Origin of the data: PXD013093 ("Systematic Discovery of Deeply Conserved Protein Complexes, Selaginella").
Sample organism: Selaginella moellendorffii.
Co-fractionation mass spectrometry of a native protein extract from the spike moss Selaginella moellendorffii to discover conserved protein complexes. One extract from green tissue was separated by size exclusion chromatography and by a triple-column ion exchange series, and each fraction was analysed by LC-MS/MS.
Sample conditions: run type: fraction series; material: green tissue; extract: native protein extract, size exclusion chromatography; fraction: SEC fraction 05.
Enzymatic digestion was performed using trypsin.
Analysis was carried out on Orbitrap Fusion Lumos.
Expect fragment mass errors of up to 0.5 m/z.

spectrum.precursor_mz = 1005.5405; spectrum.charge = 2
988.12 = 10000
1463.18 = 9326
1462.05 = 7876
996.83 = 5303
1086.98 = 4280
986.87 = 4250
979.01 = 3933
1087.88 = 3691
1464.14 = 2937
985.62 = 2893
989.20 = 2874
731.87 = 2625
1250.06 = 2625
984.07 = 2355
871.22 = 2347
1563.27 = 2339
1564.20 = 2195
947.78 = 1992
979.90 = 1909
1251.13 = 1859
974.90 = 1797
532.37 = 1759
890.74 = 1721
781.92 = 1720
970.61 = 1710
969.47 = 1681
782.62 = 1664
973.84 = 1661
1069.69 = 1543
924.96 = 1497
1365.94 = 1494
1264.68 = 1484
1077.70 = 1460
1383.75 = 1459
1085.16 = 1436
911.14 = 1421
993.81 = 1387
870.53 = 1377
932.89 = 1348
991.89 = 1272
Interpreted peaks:
  532.37 b5-NH3
  731.87 y12++
  932.89 y16-H2O++
  996.83 prec-H2O++
  1086.98 y9
  1087.88 y9 M+1
  1250.06 y10
  1251.13 y10 M+1
  1462.05 y12
  1563.27 y13
  1564.20 y13 M+1
Best match: QVGYTPDYPFLLQSILR - highly likely
Modifications: none; Elemental formula: C95H144N22O26; Calculated mass: 2009.0622 Da; Precursor mass error: +2.1 ppm; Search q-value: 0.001; Neutral mass: 2009.066 Da; Residues the ladder does not order: Q1-Y4, P6-D7, P9-R17